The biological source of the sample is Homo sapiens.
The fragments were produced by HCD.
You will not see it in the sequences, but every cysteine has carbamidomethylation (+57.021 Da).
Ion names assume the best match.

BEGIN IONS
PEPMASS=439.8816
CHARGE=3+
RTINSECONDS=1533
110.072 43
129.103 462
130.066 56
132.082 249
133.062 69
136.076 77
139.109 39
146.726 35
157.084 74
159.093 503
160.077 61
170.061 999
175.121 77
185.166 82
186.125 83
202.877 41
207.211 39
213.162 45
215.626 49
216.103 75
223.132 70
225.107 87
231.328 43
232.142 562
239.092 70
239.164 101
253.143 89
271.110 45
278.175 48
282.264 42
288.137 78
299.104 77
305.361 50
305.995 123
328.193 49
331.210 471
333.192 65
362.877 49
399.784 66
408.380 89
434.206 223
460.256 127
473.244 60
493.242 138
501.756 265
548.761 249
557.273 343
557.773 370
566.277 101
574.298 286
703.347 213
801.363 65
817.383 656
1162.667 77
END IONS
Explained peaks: 159.09 is immonium W | 175.12 is y1 | 186.13 is int(GK) | 232.14 is y2 | 288.14 is a2 | 331.21 is y3 | 434.21 is precursor-NH3 3+ | 460.26 is y4 | 473.24 is y8 2+ | 493.24 is y9-NH3 2+ | 501.76 is y9 2+ | 557.27 is y5-NH3 | 566.28 is y10 2+ | 574.30 is y5 | 703.35 is y6 | 817.38 is y7
Top candidate: WEGKNENEVGR
Probability: 0.99
Elemental formula: C55H84N18O20
Precursor error: +9.1 ppm
Intensity explained: 49%
Protein match: GDP-mannose 4,6 dehydratase (GMDS, O60547)
Position in protein: 298-308
Species: Homo sapiens
Residues whose order the peaks leave open: none